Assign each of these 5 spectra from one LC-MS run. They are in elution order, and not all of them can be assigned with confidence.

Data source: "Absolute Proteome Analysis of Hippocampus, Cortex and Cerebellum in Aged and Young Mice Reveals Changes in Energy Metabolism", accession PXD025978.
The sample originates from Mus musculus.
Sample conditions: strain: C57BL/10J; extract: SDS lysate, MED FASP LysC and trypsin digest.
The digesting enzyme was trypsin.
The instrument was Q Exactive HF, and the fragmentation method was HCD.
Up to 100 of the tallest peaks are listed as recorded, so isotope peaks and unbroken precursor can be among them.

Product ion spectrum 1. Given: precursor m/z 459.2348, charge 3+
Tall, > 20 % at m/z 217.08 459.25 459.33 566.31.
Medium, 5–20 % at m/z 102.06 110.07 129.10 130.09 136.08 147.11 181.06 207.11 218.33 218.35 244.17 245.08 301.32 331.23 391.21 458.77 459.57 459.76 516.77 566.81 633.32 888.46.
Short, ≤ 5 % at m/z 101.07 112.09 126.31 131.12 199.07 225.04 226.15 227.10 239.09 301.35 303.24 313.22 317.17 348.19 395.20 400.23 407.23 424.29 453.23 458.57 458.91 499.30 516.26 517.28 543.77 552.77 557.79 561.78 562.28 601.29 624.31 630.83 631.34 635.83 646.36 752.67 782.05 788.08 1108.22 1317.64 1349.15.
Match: no reliable match

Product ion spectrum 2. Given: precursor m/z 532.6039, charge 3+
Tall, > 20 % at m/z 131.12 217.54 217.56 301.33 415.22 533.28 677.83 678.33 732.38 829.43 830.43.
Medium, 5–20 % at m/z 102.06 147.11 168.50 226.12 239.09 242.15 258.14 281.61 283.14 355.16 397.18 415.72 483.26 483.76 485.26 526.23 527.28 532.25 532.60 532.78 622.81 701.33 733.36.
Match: LQGGGPQEPPNSRMK
P(correct): 85%
Other possibilities: other (15%)
Calculated monoisotopic mass: 1594.7886 Da
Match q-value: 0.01
Protein's organism: Mus musculus
Fragment assignments:
829.43,y7
415.22,y7++
830.43,y7 M+1
732.38,y6
678.33,y13++ M+1
677.83,y13++
242.15,b2
355.16,int(PQE)
102.06,E immonium
147.11,y1
415.72,y7++ M+1
532.60,precursor+++

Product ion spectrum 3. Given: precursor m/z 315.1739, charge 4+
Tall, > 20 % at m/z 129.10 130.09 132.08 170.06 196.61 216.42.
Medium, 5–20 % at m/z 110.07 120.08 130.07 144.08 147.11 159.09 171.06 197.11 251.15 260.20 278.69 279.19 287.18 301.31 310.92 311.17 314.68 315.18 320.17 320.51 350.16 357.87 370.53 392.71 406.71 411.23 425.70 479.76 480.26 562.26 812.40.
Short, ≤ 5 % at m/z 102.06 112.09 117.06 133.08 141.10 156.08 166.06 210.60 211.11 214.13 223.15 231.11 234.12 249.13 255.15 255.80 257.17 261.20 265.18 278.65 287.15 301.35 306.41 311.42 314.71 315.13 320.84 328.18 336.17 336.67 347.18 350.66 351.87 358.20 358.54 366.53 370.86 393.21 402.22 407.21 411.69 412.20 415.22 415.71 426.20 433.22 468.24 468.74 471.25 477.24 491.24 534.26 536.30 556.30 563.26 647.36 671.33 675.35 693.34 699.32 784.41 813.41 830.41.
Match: WLHERFEIK
P(correct): 90%
Other possibilities: none close
Calculated monoisotopic mass: 1256.6666 Da
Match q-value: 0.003
Protein's organism: Mus musculus
Fragment assignments:
129.10,y1-H2O
130.09,y1-NH3
147.11,y1
110.07,H immonium
159.09,W immonium
562.26,int(ERFE)
479.76,y7++
357.87,y8+++
411.23,y6++
120.08,F immonium
310.92,precursor-NH3++++
320.17,y7+++
260.20,y2
480.26,y7++ M+1
320.51,y7+++ M+1
311.17,precursor-NH3++++ M+1
358.20,y8+++ M+1
102.06,E immonium
563.26,int(ERFE) M+1
433.22,int(ERF)
491.24,b7-NH3++
471.25,y7-NH3++
536.30,y4
358.54,y8+++ M+2
112.09,R-NH3 immonium
311.42,precursor-NH3++++ M+2
556.30,b8++
402.22,y6-H2O++
320.84,y7+++ M+2

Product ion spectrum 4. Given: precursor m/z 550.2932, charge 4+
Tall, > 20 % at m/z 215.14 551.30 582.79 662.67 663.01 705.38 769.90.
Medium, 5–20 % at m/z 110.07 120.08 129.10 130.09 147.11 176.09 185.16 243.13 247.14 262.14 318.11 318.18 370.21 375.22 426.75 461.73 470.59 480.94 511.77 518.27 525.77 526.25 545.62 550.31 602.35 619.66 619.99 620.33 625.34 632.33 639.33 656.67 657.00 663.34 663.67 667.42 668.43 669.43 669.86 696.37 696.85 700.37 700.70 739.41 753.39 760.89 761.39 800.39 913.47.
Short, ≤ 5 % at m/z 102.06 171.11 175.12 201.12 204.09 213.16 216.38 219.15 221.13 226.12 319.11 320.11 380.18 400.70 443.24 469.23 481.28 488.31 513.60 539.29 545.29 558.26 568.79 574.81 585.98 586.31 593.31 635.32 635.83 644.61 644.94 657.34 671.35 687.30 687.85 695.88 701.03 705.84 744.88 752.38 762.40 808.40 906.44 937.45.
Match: unassigned

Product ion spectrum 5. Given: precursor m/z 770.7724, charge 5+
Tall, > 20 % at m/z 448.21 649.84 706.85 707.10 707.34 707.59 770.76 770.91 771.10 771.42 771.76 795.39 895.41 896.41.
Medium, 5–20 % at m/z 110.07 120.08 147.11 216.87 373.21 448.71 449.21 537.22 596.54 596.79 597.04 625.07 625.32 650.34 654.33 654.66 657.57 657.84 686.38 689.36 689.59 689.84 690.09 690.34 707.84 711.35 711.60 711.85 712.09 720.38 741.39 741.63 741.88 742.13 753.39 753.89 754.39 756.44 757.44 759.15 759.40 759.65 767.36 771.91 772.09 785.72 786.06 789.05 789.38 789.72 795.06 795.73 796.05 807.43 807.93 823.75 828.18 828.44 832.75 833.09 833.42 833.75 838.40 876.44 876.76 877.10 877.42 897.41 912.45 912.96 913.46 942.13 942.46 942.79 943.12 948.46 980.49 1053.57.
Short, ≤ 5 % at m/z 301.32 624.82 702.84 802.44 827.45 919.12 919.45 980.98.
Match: LSDGRLRVGYVSSDFGNHPTSHLMQSIPGMHNPDK
P(correct): 90%
Other possibilities: none close
Calculated monoisotopic mass: 3848.8475 Da
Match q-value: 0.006
Protein's organism: Mus musculus
Fragment assignments:
895.41,y8
448.21,y8++
896.41,y8 M+1
795.39,b22+++ M+1
753.39,b14++
833.09,b23+++ M+1
795.06,b22+++
833.42,b23+++ M+2
795.73,b22+++ M+2
876.76,b24+++ M+1
110.07,H immonium
912.45,b17++
897.41,y8 M+2
832.75,b23+++
753.89,b14++ M+1
448.71,y8++ M+1
373.21,b10+++
877.10,b24+++ M+2
120.08,F immonium
876.44,b24+++
912.96,b17++ M+1
537.22,int(PGMHN)
147.11,y1
754.39,b14++ M+2
833.75,b23+++ M+3
913.46,b17++ M+2
654.66,b18+++ M+1
654.33,b18+++
449.21,y8++ M+2
919.45,b25+++ M+1
919.12,b25+++